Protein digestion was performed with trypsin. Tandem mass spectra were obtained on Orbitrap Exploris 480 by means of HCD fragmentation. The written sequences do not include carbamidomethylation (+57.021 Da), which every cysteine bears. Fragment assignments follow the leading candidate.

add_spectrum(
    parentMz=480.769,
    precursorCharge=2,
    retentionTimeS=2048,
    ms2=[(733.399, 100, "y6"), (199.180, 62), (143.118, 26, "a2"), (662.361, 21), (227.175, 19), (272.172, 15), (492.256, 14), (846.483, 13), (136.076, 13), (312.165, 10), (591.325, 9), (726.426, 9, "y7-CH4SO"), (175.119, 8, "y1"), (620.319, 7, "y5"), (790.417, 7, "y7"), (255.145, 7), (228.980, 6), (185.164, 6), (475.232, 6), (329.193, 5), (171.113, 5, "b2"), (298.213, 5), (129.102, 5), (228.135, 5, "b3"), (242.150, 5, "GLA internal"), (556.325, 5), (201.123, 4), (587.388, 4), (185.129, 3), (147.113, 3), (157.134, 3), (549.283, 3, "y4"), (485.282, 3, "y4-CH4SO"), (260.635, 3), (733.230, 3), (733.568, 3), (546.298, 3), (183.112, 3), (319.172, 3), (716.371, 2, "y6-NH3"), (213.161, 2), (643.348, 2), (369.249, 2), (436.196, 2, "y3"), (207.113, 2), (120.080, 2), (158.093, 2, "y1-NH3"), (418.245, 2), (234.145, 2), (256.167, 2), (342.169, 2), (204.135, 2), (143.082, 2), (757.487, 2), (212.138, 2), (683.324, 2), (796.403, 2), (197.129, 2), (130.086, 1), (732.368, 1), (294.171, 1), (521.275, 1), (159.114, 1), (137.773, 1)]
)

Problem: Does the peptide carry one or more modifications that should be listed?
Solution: Yes; oxidation on M7.

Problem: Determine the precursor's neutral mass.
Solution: 959.523 Da, where the mass equals 2 times (m/z − 1.00728).

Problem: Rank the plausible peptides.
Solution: GIGLAIM[Oxidation]NR 0.98
Likely co-fragmented peptide: IIAAVYGPR, 2+, precursor 480.29. Ions: b2 227.175, y2 272.172, b3 298.213, y3 329.193, b4 369.249, y4 492.256, y5 591.325, y6 662.361, y8 846.483